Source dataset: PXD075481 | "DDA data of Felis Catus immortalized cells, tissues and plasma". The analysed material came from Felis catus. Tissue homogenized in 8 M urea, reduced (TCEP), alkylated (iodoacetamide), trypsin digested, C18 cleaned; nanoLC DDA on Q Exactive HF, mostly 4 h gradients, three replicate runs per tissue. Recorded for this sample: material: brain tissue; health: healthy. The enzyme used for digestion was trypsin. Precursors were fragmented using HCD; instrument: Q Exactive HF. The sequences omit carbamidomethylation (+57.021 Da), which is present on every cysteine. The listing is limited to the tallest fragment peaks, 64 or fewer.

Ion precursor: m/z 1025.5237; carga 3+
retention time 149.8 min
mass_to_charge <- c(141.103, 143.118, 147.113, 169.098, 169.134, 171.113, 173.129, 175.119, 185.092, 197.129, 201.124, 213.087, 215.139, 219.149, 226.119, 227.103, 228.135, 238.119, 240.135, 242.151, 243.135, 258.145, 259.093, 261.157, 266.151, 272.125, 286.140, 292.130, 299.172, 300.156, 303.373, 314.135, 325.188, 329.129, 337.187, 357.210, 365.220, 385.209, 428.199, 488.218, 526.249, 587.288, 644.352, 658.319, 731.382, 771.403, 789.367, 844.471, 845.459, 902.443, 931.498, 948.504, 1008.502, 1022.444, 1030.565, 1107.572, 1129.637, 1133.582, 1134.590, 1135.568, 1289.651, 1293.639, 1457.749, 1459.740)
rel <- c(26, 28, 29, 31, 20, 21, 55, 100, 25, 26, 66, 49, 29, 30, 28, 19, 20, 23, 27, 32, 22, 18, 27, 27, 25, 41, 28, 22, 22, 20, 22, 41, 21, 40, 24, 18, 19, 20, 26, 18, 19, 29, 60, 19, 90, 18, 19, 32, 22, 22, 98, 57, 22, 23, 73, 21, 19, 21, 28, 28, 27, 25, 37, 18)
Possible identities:
- VPSSSSYGAGELLDFSLADAVNQEFLTTR (about even)
Marked peaks: 169.13 [a2], 175.12 [y1], 197.13 [b2], 266.15 [b3-H2O], 1008.50 [y8], 1022.44 [b11], 1107.57 [y9], 1293.64 [y11], 1459.74 [y13-H2O]